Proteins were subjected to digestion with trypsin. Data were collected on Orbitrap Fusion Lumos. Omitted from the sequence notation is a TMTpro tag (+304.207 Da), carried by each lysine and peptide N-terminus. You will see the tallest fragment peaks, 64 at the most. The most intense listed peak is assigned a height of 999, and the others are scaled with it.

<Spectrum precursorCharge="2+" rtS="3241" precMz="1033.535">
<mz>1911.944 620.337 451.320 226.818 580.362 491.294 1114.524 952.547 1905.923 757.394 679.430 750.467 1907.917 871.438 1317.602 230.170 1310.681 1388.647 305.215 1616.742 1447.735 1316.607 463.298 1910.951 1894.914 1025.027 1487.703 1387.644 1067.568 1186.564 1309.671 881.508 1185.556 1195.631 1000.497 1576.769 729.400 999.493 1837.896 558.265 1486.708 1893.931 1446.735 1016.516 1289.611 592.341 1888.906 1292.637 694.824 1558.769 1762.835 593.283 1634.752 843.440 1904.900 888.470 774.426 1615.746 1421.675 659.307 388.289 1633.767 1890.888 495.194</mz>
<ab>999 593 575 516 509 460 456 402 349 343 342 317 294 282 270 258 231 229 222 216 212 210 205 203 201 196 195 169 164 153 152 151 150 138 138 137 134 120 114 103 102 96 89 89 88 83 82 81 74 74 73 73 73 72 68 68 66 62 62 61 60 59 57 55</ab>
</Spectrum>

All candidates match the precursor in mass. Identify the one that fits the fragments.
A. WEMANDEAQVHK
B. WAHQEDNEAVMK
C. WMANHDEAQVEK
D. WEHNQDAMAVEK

Choice D, WEHNQDAMAVEK. Matched b and y fragment ions: 5 for A, 6 for B, 7 for C and 22 for D.

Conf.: 99%
Fragment assignments:
- 305.22: whole tag
- 451.32: y1
- 463.30: a1
- 491.29: b1
- 495.19: int(HNQD)
- 580.36: y2
- 592.34: a2
- 593.28: b7 2+
- 620.34: b2
- 679.43: y3
- 729.40: a3
- 750.47: y4
- 757.39: b3
- 843.44: a4
- 871.44: b4
- 881.51: y5
- 952.55: y6
- 999.49: b5
- 1000.50: b5 M+1
- 1025.03: p-NH3 2+
- 1067.57: y7
- 1114.52: b6
- 1185.56: b7
- 1186.56: b7 M+1
- 1195.63: y8
- 1292.64: y9-NH3
- 1309.67: y9
- 1310.68: y9 M+1
- 1316.61: b8
- 1317.60: b8 M+1
- 1387.64: b9
- 1388.65: b9 M+1
- 1446.74: y10
- 1486.71: b10
- 1615.75: b11